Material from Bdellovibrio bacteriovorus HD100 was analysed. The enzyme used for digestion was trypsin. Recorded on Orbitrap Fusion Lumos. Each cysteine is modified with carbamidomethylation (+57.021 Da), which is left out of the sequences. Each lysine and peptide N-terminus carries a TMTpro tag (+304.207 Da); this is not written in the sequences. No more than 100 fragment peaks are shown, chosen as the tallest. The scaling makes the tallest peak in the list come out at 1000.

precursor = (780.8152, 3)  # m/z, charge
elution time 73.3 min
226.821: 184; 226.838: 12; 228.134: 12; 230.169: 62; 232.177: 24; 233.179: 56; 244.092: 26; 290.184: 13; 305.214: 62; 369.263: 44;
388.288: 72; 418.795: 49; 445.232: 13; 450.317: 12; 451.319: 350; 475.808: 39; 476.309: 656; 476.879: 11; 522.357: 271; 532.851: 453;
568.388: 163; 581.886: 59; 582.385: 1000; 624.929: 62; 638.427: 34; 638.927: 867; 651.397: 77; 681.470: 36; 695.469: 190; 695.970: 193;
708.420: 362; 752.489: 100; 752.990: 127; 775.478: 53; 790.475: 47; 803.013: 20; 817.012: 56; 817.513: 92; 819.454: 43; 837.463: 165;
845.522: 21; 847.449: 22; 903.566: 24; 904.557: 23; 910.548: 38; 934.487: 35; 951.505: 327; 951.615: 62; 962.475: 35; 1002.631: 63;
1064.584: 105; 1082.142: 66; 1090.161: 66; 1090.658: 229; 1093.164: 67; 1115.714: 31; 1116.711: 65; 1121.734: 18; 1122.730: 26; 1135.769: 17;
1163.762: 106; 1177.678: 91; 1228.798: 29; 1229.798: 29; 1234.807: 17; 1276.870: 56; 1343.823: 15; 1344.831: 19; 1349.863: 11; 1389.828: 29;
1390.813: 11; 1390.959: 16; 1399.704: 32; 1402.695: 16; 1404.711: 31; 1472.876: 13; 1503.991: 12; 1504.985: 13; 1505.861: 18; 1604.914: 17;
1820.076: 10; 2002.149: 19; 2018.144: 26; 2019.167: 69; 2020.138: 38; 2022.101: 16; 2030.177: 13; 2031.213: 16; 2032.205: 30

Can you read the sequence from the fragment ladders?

Precursor neutral mass is 2339.424 Da (m/z 780.8152, charge state 3+).

y ions, from the C-terminus, starting at water plus a proton (19.018):
y1 451.319: +432.301 = K(+304.21)
y2 522.357: +71.038 = A
y3 651.397: +129.040 = E
y4 708.420: +57.023 = G
y5 837.463: +129.043 = E
y6 951.505: +114.042 = N
y7 1064.584: +113.079 = L/I
y8 1177.678: +113.094 = L/I
y10 1389.828: +212.150 = maybe L/I + V; order not shown
The last y ion falls 950.60 short of MH+, which corresponds to residues not identified by this step

b series | from N-terminus | start H+ (1.007):
b? 951.615: +950.608 = residues not identified by this step
b? 1163.762: +212.147 = maybe L/I + V; order not shown

These singly charged ions give only part of the sequence: {950.608}{212.147}LLNEGEAK. L is written for L/I.

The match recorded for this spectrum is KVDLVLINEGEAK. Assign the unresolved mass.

(tmtpro)-K(tmtpro)VD accounts for the 950.608 gap (calc. 950.605).
LV accounts for the 212.147 gap (calc. 212.152).
Its calculated mass is 2339.425 Da, and the precursor gives 2339.424.

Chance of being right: 99%
Fragment assignments:
y1	451.319
y2	522.357
y3	651.397
y4	708.420
y5	837.463
y6	951.505
y7	1064.584
y8	1177.678
y10	1389.828
b1 2+	369.263
b2 2+	418.795
b3	951.615
b3 2+	476.309
b4 2+	532.851
b5	1163.762
b5 2+	582.385
b6 2+	638.927
b7 2+	695.469
b8 2+	752.489
b9 2+	817.012
b10 2+	845.522
y5-H2O	819.454
y6-NH3	934.487
a5	1135.769
int(IN)	228.134
int(NE)	244.092
intact tag	305.214
b7 2+ 13C	695.970
b8 2+ 13C	752.990
b9 2+ 13C	817.513